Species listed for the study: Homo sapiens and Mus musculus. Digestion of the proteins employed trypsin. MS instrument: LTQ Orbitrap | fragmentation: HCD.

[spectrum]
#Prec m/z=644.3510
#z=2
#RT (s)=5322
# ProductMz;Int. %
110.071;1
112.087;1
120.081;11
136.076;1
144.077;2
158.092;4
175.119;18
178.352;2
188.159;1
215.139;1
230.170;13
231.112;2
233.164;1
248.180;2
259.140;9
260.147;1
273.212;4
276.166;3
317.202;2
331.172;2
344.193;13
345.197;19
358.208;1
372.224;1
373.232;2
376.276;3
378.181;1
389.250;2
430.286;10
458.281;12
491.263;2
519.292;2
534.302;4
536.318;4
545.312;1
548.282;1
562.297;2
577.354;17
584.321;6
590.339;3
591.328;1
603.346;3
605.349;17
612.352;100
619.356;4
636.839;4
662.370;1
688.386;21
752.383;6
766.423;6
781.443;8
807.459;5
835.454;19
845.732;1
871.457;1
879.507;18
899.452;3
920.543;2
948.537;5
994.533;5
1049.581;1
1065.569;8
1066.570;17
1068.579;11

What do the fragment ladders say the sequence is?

The uncharged mass of the precursor at m/z 644.3510 (2+) is 1286.687 Da.

y series read C-terminus first; origin at water plus a proton (19.018):
y1 175.119: +156.101 = R
y2 276.166: +101.047 = T
y3 389.250: +113.084 = L/I
y4 536.318: +147.068 = F
How far from the last y ion to MH+? 751.38 = an unresolved gap

The b ions, taken from the N-terminus, build up from a proton (1.007):
b1 345.197: +344.190 = D with the terminal +229.16
b2 458.281: +113.084 = L/I
b3 605.349: +147.068 = F
b4 752.383: +147.034 = M(+15.99)
b5 899.452: +147.069 = F
Mass difference, last b ion to MH+ minus H2O: 370.23 = an unresolved gap

The peptide that matches is [+229.1629]-DIFM[+15.9949]FITR, with a calculated mass of 1286.690 Da. Caveat: nothing in these steps tells L from I.

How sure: 0.99
Fragment matches: [(112.087, "imm. R-NH3"), (120.081, "imm. F"), (158.092, "y1-NH3"), (175.119, "y1"), (230.170, "cleaved tag"), (259.140, "y2-NH3"), (260.147, "y4-NH3++"), (276.166, "y2"), (317.202, "a1"), (345.197, "b1"), (372.224, "y3-NH3"), (389.250, "y3"), (430.286, "a2"), (458.281, "b2"), (519.292, "y4-NH3"), (536.318, "y4"), (577.354, "a3"), (605.349, "b3"), (612.352, "precursor-CH4SO++"), (619.356, "y5-CH4SO"), (688.386, "b4-CH4SO"), (752.383, "b4"), (766.423, "y6-CH4SO"), (835.454, "b5-CH4SO"), (871.457, "a5"), (879.507, "y7-CH4SO"), (899.452, "b5"), (948.537, "b6-CH4SO"), (994.533, "b6-H2O"), (1049.581, "b7-CH4SO")]